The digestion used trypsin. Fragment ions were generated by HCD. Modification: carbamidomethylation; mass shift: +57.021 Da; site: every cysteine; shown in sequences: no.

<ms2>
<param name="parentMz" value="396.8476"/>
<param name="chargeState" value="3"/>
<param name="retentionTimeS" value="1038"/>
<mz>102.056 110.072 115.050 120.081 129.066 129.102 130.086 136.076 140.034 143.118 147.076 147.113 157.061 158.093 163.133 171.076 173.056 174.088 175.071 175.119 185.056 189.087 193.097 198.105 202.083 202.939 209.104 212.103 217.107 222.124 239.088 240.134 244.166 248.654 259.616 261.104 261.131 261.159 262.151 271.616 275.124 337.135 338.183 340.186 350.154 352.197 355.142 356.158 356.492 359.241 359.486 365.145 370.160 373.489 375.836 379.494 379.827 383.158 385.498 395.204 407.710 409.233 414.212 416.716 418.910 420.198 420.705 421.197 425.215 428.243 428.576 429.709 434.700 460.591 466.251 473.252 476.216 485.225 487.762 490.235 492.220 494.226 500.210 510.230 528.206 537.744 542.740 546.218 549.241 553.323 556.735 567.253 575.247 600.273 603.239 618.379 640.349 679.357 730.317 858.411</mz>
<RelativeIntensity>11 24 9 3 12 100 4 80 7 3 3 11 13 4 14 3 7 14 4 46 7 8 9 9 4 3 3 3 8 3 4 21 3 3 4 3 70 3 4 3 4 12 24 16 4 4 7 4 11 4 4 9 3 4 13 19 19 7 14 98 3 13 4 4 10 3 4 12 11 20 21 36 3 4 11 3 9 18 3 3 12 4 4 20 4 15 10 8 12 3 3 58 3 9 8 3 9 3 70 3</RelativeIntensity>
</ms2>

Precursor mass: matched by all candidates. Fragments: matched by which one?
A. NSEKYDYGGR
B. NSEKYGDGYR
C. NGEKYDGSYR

B. Matched fragment ions of the b and y series: 8 for A, 12 for B and 4 for C.

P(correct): 0.99
What each peak is: y_3 = 395.204; Y immonium = 136.076; y_6 = 730.317; y_5 = 567.253; y_1 = 175.119; y_7 2+ = 429.709; y_2 = 338.183; y_4 = 510.230; y_8-H2O 2+ = 485.225; y_9 2+ = 537.744; a_2 = 174.088; y_5-H2O = 549.241; y_7-NH3 2+ = 421.197; y_4-H2O = 492.220; E immonium = 102.056; y_3 2+ = 198.105; int. GD = 173.056; b_2-NH3 = 185.056; b_2 = 202.083; y_7-H2O 2+ = 420.705; y_1-NH3 = 158.093; y_5-H2O 2+ = 275.124; y_8 2+ = 494.226; y_7 = 858.411